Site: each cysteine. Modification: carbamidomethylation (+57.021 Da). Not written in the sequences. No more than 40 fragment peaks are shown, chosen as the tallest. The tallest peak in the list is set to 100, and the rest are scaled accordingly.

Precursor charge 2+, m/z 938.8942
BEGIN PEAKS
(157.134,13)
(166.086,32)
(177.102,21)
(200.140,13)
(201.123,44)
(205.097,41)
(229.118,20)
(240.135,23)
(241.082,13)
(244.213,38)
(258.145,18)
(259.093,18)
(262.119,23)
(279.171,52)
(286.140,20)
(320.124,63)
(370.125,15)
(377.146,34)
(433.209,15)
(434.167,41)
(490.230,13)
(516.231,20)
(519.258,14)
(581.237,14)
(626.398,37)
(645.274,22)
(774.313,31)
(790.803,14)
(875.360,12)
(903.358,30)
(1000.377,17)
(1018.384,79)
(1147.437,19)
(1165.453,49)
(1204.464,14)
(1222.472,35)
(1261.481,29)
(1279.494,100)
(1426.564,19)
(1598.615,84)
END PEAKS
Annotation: 166.086 is y1; 279.171 is y2; 258.145 is b2; 516.231 is b4; 645.274 is b5; 774.313 is b6; 903.358 is b7; 1018.384 is b8; 1165.453 is b9; 1222.472 is b10; 1279.494 is b11; 1426.564 is b12; 1598.615 is b14; 433.209 is y4-18; 240.135 is b2-18; 1000.377 is b8-18; 1147.437 is b9-18; 1204.464 is b10-18; 1261.481 is b11-18; 790.803 is b14-18^2; 875.360 is a7; 177.102 is internal FG-28; 201.123 is internal DL-28; 205.097 is internal FG; 229.118 is internal DL; 241.082 is internal EE-18; 259.093 is internal EE; 262.119 is internal FGG; 286.140 is internal GDL; 320.124 is internal DFG; 377.146 is internal DFGG
Assignment: KEEEEEEDFGGFGDLF (confidence 0.98)
Modifications: none
Calculated mass: 1875.7687 Da
Precursor mass error: +2.8 ppm
Backbone bonds with an ion: 12 of 15
Neutral mass: 1875.774 Da
Order not fixed by the main ion series: K1-E2, G13-D14

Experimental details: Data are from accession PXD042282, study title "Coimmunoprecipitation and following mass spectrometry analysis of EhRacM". Origin (species): Entamoeba histolytica HM-1:IMSS. Experimental condition: strain: HM-1:IMSS; material: trophozoites; genotype: HA-EhRacM overexpression; treatment: DSP crosslinking; medium: BIS medium; extract: anti-HA co-immunoprecipitation eluate. Protease used: trypsin. The peptides were measured on Orbitrap Fusion Lumos.